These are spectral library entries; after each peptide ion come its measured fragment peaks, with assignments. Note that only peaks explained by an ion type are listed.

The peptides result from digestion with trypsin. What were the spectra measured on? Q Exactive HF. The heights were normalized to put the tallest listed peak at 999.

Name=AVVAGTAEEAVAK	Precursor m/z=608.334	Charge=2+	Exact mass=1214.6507
> 143.118/999 (a2)
> 171.113/869 (b2)
> 946.480/458 (y10)
> 875.444/341 (y9)
> 147.113/310 (y1)
> 270.180/282 (b3)
> 129.102/253 (y1-H2O)
> 201.123/171 (y2-NH3)
> 388.259/147 (y4)
> 717.378/139 (y7)
Estimated confidence: 99%